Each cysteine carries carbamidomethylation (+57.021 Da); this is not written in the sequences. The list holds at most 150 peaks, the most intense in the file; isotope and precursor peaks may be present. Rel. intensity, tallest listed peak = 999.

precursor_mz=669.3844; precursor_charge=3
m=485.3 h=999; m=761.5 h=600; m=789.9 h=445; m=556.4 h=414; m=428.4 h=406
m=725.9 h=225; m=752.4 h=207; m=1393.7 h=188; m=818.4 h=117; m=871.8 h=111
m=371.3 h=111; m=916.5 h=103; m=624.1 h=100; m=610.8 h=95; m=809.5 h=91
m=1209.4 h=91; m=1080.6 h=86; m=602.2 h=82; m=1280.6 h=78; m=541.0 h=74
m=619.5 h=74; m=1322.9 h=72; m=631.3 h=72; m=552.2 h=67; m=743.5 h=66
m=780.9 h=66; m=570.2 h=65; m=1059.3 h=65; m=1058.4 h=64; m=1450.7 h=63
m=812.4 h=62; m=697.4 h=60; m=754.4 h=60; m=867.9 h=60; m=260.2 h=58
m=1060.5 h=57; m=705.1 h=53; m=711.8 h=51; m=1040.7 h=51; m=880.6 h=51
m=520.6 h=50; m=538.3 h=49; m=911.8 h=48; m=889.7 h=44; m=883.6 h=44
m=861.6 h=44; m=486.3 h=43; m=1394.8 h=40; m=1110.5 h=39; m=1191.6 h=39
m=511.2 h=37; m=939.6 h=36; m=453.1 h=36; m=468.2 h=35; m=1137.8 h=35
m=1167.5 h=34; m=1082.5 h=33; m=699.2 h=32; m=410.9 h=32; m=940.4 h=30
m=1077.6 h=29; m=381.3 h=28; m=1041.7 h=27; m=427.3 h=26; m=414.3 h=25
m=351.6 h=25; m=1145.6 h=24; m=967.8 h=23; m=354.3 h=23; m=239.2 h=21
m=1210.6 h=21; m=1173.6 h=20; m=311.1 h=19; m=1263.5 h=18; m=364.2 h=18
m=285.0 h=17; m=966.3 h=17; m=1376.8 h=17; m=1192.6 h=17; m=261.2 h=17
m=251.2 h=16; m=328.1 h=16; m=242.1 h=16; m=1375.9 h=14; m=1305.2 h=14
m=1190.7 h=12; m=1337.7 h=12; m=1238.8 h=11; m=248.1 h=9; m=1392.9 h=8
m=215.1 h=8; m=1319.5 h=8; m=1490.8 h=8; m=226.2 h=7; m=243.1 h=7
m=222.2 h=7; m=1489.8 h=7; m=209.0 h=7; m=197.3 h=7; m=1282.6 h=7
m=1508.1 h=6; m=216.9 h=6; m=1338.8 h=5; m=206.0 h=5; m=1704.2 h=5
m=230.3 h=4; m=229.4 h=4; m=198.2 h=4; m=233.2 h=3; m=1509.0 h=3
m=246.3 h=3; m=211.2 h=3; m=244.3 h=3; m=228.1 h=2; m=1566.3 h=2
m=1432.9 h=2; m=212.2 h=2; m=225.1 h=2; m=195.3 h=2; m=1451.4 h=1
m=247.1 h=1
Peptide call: GNILLKPASEGTGVIAGGPVR (confidence 0.99)
Modified residues: none
Elemental formula: C88H152N26O27
Error: -0.3 ppm
Bond coverage: 7 of 20
From protein: Small ribosomal subunit protein uS5 (rpsE, P21467)
Stretches of unproven order: G1-I3, L4-G11, T12-I15, P19-V20
Fragment assignments:
- 354.3: y3-NH3
- 371.3: y3
- 381.3: b4-NH3
- 428.4: y4
- 485.3: y5
- 486.3: y5 isotope
- 541.0: b11++
- 556.4: y6
- 610.8: b13-H2O++
- 725.9: b15++
- 752.4: b16-H2O++
- 761.5: b16++
- 789.9: b17++
- 809.5: b18-H2O++
- 818.4: b18++
- 861.6: y18++
- 916.5: b20++
- 1080.6: b11

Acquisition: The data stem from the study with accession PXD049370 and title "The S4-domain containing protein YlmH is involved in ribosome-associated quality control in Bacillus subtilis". The sample under study is from Bacillus subtilis subsp. subtilis str. 168. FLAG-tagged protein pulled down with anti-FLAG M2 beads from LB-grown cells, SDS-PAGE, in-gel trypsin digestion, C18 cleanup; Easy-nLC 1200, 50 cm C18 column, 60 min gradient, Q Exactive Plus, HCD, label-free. The sample: strain: 168; material: cells; medium: LB; extract: anti-FLAG affinity pull-down, in-gel tryptic digest. Proteins were proteolysed with trypsin. Source instrument: Q Exactive Plus. MS2 resolution: low (0.5 m/z tolerance).